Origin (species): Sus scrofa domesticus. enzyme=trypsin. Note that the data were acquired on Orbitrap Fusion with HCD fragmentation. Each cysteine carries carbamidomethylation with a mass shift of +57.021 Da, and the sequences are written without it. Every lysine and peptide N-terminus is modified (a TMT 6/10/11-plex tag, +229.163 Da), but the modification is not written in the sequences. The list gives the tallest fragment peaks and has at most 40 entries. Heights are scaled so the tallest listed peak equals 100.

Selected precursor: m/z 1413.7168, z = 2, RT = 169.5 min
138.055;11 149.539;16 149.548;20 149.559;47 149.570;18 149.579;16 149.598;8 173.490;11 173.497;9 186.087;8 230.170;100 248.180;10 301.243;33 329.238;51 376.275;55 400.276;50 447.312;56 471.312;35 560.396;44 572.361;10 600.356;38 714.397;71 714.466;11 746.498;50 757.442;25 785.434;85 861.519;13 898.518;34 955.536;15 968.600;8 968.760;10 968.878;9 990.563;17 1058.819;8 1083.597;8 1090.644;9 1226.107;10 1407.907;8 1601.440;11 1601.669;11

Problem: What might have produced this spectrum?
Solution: {"VAAENAIGQSDYCEVEDSVLAK": "99%"}

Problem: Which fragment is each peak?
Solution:
y1: 376.28
y2: 447.31
y3: 560.40
y5: 746.50
y6: 861.52
y7: 990.56
b1: 329.24
b2: 400.28
b3: 471.31
b4: 600.36
b5: 714.40
b6: 785.43
b7: 898.52
b8: 955.54
b9: 1083.60
a1: 301.24
a4: 572.36
a6: 757.44
internal NA: 186.09
tag ion: 230.17

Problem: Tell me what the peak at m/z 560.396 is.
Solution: Ion: y3. m/z: 560.396. Corresponds to the last 3 residues (LAK), charge 1+.

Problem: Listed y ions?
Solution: y1, y2, y3, y5, y6 and y7.